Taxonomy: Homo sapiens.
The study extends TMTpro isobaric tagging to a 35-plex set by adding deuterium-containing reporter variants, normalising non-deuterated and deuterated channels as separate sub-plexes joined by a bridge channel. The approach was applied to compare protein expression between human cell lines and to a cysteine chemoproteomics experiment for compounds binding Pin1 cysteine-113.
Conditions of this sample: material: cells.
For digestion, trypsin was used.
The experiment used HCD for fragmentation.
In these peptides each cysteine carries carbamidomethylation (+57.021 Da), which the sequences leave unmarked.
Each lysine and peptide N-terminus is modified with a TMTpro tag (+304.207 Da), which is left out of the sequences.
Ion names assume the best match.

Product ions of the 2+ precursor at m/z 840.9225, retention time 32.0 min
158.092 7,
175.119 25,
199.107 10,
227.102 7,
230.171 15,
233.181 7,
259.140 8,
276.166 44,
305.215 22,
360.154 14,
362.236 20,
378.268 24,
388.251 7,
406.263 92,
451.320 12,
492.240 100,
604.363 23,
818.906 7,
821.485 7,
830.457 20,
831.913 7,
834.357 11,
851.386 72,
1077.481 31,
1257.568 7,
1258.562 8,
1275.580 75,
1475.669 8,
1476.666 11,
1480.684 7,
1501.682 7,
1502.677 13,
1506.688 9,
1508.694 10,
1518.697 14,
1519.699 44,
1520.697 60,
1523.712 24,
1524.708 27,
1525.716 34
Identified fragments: {"175.12": "y1", "276.17": "y2", "492.24": "y4", "851.39": "y7", "1077.48": "y9", "1275.58": "y11", "406.26": "b1", "604.36": "b3", "830.46": "b5", "158.09": "y1-NH3", "259.14": "y2-NH3", "834.36": "y7-NH3", "1257.57": "y11-H2O", "1258.56": "y11-NH3", "378.27": "a1", "831.91": "p-H2O++", "199.11": "internal PT", "227.10": "internal PE", "360.15": "internal PFD", "305.22": "tag ion"}
Putative IDs:
  TPTPEPFDSETR (confidence 99%)
Mods: only the fixed ones
Elemental formula: C67[13C]7H114N16[15N]2O26
Monoisotopic mass: 1679.8327 Da
Share of listed intensity explained: 64%
Bond coverage: 6 of 11
From protein: Nuclear receptor-binding protein 2 (NRBP2, Q9NSY0)
Position in protein: 409-420
Organism: Homo sapiens
Measured neutral mass: 1679.830 Da
Stretches of unproven order: P2-T3, P4-E5, P6-D8, S9-E10